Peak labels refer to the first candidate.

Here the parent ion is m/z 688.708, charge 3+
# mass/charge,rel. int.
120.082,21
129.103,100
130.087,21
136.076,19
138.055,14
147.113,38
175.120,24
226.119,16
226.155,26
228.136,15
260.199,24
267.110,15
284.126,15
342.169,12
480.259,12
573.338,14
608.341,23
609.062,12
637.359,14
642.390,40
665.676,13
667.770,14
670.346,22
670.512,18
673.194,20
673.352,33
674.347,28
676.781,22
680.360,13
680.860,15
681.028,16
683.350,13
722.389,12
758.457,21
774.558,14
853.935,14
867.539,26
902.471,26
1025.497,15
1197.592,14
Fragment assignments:
ion	m/z
y1	147.113
y2	260.199
y6	642.390
y8	867.539
b4	480.259
b6	722.389
b9	1025.497
b11	1197.592
y1-H2O	129.103
y1-NH3	130.087
y17-NH3²⁺	902.471
b2-H2O	226.119
internal-PDA	284.126
internal-PKPDAV	608.341
What it could be:
1. KDVHEITSDTAPKPDAVLK	90%
Mods: none | Explained intensity: 45% | Bond coverage: 7 of 18 | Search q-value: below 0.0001 | Residues the ladder does not order: K1-H4, E5-I6, T7-D9, T10-A11, P12-K13, P14-V17

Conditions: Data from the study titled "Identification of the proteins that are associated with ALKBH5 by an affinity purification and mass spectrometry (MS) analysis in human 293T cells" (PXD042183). The origin of the sample is Homo sapiens. Sample conditions: strain: HEK293T; material: nuclear extract; genotype: overexpression of HA-tagged ALKBH5; treatment: anti-HA affinity purification (bait HA-ALKBH5); medium: DMEM with 10% fetal bovine serum; extract: anti-HA immunoprecipitate, in-gel. Digestion: trypsin. For these measurements the instrument was Q Exactive and fragmentation was done by HCD.